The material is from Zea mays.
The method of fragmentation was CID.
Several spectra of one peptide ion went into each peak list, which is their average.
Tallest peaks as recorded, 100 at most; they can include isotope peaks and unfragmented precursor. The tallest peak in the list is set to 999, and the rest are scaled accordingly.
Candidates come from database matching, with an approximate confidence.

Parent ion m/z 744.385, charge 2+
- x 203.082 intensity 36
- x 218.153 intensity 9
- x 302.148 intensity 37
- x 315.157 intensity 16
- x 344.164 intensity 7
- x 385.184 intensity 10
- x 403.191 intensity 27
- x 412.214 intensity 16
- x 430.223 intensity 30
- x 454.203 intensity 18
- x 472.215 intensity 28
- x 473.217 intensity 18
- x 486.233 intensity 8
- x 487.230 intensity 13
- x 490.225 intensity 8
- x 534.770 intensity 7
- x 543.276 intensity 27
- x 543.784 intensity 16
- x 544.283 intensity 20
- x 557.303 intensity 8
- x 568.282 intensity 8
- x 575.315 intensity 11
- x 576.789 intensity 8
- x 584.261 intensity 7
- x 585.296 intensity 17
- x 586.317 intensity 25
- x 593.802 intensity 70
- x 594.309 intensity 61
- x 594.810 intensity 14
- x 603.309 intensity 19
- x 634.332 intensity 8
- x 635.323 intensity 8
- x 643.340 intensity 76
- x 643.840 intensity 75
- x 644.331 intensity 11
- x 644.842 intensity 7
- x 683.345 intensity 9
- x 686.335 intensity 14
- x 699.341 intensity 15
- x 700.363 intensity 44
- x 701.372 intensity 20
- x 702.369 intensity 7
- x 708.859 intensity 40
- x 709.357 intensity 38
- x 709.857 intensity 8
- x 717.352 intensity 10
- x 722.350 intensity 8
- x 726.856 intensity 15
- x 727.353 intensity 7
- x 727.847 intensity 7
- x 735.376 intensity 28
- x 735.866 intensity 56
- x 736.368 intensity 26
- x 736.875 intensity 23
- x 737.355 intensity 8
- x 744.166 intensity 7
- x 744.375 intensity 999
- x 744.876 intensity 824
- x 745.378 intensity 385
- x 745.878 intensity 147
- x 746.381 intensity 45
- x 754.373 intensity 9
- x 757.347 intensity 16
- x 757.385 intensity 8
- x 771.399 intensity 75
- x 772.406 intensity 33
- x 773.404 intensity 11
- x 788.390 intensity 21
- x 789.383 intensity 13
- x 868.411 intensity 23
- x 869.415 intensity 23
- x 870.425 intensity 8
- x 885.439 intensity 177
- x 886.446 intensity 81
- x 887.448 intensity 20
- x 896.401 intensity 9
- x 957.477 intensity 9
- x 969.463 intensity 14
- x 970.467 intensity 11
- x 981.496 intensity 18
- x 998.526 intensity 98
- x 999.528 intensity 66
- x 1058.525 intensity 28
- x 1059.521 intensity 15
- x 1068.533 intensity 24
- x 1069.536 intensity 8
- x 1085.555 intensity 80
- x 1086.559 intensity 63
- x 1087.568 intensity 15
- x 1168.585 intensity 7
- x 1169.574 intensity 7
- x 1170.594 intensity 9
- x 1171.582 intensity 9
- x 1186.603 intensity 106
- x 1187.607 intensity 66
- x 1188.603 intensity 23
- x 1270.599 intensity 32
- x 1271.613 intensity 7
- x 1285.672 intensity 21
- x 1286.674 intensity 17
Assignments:
  203.08 b2
  302.15 b3
  315.16 y3-H2O
  385.18 b4-H2O
  403.19 b4
  412.21 y4-H2O
  430.22 y4
  472.22 b5-H2O
  473.22 b5-H2O iso1
  490.23 b5
  534.77 y10-NH3 2+
  543.28 y10 2+
  543.78 y10 2+ iso1
  544.28 y10 2+ iso2
  575.32 a6
  585.30 b6-H2O
  586.32 y5
  593.80 y11 2+
  594.31 y11 2+ iso1
  594.81 y11 2+ iso2
  603.31 b6
  634.33 y12-H2O 2+
  643.34 y12 2+
  643.84 y12 2+ iso1
  644.33 y12 2+ iso2
  644.84 y12 2+ iso3
  683.35 y6-NH3
  699.34 b7-H2O
  700.36 y6
  701.37 y6 iso1
  702.37 y6 iso2
  708.86 y13 2+
  709.36 y13 2+ iso1
  709.86 y13 2+ iso2
  717.35 b7
  735.38 p-H2O 2+
  735.87 p-NH3 2+
  736.37 p-NH3 2+ iso1
  736.88 p-NH3 2+ iso2
  744.38 p 2+
  744.88 p 2+ iso1
  745.38 p 2+ iso2
  745.88 p 2+ iso3
  754.37 y7-NH3
  771.40 y7
  772.41 y7 iso1
  773.40 y7 iso2
  788.39 b8
  789.38 b8 iso1
  868.41 y8-NH3
  869.42 y8-NH3 iso1
  870.43 y8-NH3 iso2
  885.44 y8
  886.45 y8 iso1
  887.45 y8 iso2
  981.50 y9-NH3
  998.53 y9
  999.53 y9 iso1
  1058.53 b10
  1059.52 b10 iso1
  1068.53 y10-NH3
  1069.54 y10-NH3 iso1
  1085.56 y10
  1086.56 y10 iso1
  1087.57 y10 iso2
  1168.59 y11-H2O
  1169.57 y11-NH3
  1170.59 y11-NH3 iso1
  1171.58 y11-NH3 iso2
  1186.60 y11
  1187.61 y11 iso1
  1188.60 y11 iso2
  1270.60 b12
  1271.61 b12 iso1
  1285.67 y12
  1286.67 y12 iso1
Match: AMVTSLNANRPDAK - 99%
Calculated mass: 1486.7562 Da; Order not shown by the fragments: P11-D12, A13-K14